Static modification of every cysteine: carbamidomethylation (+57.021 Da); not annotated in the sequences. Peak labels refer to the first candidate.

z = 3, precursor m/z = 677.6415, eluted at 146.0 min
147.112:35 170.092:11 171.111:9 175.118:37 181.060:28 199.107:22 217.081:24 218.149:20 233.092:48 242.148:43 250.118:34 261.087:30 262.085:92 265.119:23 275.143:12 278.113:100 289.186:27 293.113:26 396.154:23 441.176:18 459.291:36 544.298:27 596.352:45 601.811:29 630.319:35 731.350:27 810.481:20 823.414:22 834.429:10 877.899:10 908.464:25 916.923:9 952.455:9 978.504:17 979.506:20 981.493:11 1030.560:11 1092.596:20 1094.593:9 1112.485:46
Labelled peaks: y(1) +K 147.112, y(2) +A 218.149, y(3) +A 289.186, y(5) +GI 459.291, y(6) +H 596.352, y(8) +TI 810.481, y(10) +GY 1030.560, y(11)++ +G 544.298, y(12)++ +N(+0.98) 601.811, y(13)++ +G 630.319, y(15)++ +SD 731.350, b(2) +YN 278.113, b(3) +Y 441.176, b(2)-NH3 261.087, a(2) 250.118, internal-GI 171.111, internal-ES 217.081, internal-GIA 242.148, internal-YT 265.119, internal-YE 293.113
Candidates:
#1 YNYESDGN(+0.98)GGYTIHGIAAK (near certain, 98%)
PTMs: deamidation on N8 | Chemical formula: C89H127N23O32 | Bonds covered: 13 of 18 | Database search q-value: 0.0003 | Protein match: Alanine--tRNA ligase (TRIADDRAFT_23916, B3RVT0) | Observed mass: 2029.903 Da | Order not fixed by the main ion series: Y1-N2, S5-D6, G10-Y11, T12-I13, G15-I16

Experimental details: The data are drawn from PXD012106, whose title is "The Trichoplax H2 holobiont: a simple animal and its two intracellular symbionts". The sample originates from Trichoplax sp. H2. Sample details: material: whole animals. The proteins had been digested by trypsin. Instrument: Q Exactive, HCD.